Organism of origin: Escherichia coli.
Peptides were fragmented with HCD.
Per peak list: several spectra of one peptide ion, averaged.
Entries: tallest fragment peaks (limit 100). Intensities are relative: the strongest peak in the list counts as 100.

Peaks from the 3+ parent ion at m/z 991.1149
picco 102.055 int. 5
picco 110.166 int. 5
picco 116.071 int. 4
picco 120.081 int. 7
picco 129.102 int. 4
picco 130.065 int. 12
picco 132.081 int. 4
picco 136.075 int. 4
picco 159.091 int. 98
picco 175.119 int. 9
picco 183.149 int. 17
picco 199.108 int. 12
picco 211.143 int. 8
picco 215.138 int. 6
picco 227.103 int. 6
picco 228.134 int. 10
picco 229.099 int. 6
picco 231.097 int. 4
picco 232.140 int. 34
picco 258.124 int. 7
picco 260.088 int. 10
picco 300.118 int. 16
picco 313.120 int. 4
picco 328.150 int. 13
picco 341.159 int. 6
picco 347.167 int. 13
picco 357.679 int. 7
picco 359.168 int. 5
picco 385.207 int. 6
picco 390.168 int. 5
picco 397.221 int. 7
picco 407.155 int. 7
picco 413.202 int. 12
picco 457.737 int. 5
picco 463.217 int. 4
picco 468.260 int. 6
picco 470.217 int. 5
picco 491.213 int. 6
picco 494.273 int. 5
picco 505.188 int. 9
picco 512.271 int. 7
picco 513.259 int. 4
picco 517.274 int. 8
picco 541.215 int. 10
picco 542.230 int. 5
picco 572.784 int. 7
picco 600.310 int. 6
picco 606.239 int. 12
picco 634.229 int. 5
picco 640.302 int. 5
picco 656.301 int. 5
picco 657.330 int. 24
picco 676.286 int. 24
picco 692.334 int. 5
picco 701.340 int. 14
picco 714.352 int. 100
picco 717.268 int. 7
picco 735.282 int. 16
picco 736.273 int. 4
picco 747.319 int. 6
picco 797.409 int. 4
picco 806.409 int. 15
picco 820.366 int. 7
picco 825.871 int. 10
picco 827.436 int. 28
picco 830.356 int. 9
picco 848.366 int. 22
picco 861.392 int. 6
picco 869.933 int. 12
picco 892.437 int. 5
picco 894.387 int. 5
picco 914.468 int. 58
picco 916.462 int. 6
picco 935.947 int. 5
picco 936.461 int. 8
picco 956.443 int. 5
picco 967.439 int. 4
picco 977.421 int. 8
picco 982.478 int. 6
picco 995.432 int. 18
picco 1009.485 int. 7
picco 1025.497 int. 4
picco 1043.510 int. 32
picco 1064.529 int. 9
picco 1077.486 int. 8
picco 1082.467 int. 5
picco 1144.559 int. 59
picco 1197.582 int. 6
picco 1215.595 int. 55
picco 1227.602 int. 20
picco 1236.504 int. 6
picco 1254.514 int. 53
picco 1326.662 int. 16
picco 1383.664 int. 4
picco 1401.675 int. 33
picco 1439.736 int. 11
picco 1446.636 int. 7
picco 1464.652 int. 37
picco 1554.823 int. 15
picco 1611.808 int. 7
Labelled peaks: y1 = 175.119; y2 = 232.140; y3 = 347.167; y5 = 517.274; b2 = 199.108; b3 = 328.150; b4 = 491.213; b5 = 606.239; b6 = 735.282; b7 = 848.366; b8 = 995.432; b9 = 1082.467; b11 = 1254.514; b13 = 1464.652; y6-CH4SO = 600.310; y7-CH4SO = 657.330; y8-CH4SO = 714.352; y9-CH4SO = 827.436; b6-H2O = 717.268; b7-H2O = 830.356; b8-H2O = 977.421; b11-H2O = 1236.504; b13-H2O = 1446.636; a4 = 463.217; a7 = 820.366; a8 = 967.439; int(IGG) = 228.134; int(SGD) = 260.088; int(WAT-H2O) = 341.159; int(WAT) = 359.168; int(PEY) = 390.168; int(PIW) = 397.221; int(FSGD) = 407.155; int(PIWA) = 468.260; int(PEYD) = 505.188; int(PEYDE) = 634.229; int(PEYDEL) = 747.319; imm(E) = 102.055; imm(F) = 120.081; imm(Y) = 136.075; imm(W) = 159.091; b6 isotope = 736.273
Peptide call: TPEYDELFSGDPIWATES(ac)IGGM(ox)GLDGR (98%)
Share of listed intensity explained: 50%
Species: Escherichia coli
Residues the ladder does not order: T1-P2, G10-D11, P12-I13, W14-M22, G23-L24